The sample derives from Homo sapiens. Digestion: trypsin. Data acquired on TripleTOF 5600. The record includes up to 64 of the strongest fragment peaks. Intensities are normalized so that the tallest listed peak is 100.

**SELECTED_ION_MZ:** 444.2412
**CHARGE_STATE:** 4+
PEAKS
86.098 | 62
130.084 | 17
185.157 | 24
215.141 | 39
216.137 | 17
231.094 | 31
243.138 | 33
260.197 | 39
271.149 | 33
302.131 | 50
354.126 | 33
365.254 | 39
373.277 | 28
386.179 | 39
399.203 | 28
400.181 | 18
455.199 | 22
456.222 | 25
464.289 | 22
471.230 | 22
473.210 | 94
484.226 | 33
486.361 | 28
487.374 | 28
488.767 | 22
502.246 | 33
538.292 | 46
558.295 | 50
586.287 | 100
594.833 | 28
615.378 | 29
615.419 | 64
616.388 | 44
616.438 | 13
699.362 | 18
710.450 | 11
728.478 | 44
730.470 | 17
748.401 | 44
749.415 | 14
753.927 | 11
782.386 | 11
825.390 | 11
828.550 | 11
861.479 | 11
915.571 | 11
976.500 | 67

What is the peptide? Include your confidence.
#1 RNDSIIVDIFHGLFK - 0.99

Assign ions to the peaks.
464.289: y4; 748.401: y6 +FH; 861.479: y7 +I; 976.500: y8 +D; 488.767: y8++; 538.292: y9++ +V; 594.833: y10++ +I; 271.149: b2 +RN; 386.179: b3 +D; 473.210: b4 +S; 586.287: b5 +I; 699.362: b6 +I; 130.084: y1-NH3; 455.199: b4-H2O; 558.295: a5; 86.098: Imm-L/I

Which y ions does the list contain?
y4, y6, y7, y8, y9 and y10.

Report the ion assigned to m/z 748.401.
mz=748.401; ion=y6; description=the last 6 residues (FHGLFK), charge 1+